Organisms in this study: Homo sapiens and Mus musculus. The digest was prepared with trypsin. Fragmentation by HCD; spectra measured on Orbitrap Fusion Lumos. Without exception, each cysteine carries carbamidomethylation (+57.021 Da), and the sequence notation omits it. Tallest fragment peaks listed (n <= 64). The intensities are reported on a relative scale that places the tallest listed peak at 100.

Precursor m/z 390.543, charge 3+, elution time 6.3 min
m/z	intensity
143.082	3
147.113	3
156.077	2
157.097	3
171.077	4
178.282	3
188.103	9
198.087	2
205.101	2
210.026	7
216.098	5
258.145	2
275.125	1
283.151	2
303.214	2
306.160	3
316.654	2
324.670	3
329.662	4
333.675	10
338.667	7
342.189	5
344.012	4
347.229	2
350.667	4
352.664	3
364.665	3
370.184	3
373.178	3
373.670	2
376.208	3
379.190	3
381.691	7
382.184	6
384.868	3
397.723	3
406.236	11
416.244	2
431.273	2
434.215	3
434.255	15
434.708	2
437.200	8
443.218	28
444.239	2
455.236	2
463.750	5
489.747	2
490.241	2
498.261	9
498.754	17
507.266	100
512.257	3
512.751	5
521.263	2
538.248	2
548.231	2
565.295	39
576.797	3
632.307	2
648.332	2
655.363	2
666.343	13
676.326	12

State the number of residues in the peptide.
The peptide is 9 residues long.

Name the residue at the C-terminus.
Lysine, symbol K.

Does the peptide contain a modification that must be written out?
Yep: carbamylation on the N-terminus.

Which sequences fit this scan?
- (carb)-ISDRSHRQK 0.90

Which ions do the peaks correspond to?
147.113: y1 | 157.097: b1 | 258.145: y2-NH3 | 384.868: precursor-NH3^3 | 397.723: y6-NH3^2 | 406.236: y6^2 | 431.273: y3 | 455.236: y7-NH3^2 | 463.750: y7^2 | 498.261: y8-H2O^2 | 498.754: y8-NH3^2 | 507.266: y8^2 | 512.257: b8^2 | 655.363: y5

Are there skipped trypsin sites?
Cleavage was missed after R4 and R7, for a total of 2.

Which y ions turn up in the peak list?
y1, y3, y5, y6, y7 and y8.

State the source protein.
Stromal interaction molecule 2 (STIM2, Q9P246, Homo sapiens), residues 185 to 193; the same sequence is also encoded elsewhere (other genes: 1).